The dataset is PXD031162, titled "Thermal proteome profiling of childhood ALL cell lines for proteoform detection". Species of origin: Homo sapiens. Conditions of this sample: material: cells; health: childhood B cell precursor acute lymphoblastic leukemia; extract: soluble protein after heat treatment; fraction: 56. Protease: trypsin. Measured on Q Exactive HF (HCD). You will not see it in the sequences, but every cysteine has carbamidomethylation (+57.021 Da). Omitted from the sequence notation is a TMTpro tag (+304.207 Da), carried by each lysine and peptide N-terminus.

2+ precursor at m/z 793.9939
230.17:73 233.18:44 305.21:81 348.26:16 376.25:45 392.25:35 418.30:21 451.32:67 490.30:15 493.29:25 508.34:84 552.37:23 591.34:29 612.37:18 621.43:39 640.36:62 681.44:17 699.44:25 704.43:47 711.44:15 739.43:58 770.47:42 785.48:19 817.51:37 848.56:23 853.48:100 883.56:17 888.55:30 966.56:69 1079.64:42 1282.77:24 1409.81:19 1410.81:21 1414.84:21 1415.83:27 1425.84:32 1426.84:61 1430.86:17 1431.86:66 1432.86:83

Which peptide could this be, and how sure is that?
{"ANTLIAFTK": "99%"}

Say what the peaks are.
| m/z | ion |
|---|---|
| 305.21 | tag ion |
| 348.26 | a_1+ |
| 376.25 | b_1+ |
| 451.32 | y_1+ |
| 490.30 | b_2+ |
| 552.37 | y_2+ |
| 591.34 | b_3+ |
| 699.44 | y_3+ |
| 704.43 | b_4+ |
| 770.47 | y_4+ |
| 785.48 | p-NH3++ |
| 817.51 | b_5+ |
| 883.56 | y_5+ |
| 888.55 | b_6+ |